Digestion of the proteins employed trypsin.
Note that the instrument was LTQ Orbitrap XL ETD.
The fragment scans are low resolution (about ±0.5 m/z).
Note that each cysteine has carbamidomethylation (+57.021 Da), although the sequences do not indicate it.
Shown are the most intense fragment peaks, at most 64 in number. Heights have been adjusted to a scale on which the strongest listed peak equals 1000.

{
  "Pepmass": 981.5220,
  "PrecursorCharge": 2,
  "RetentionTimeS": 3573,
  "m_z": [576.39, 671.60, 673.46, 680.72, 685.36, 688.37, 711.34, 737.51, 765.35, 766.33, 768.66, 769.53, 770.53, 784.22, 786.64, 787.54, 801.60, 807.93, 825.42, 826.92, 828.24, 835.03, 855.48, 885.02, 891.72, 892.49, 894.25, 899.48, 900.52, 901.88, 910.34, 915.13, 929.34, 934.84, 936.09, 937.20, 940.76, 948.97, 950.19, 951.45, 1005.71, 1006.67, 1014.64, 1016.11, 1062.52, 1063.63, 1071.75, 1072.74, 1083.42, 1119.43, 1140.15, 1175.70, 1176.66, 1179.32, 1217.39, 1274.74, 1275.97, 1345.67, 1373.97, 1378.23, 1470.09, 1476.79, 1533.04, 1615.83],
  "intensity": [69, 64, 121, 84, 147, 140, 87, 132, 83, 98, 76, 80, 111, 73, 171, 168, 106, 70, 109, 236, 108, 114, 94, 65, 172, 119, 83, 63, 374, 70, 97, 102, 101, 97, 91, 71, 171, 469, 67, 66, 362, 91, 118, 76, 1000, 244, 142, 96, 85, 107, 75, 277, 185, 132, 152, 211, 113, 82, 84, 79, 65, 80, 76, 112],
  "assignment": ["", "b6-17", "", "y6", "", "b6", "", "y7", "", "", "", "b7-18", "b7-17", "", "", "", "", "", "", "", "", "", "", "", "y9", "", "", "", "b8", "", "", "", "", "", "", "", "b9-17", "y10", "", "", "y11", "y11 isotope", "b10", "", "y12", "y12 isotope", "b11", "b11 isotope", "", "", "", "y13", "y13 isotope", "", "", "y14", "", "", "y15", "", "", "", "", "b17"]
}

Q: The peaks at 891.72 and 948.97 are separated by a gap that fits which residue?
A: A residue mass of 57.02, that of glycine (G), matches the observed gap of 57.25.

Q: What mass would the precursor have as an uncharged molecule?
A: Computed: 1961.029 Da. Method: (m/z − 1.00728) × 2.

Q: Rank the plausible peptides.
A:
- NPYDVVVIGGGPGGYVASIK	near certain, 99%

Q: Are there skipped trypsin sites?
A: Zero missed sites.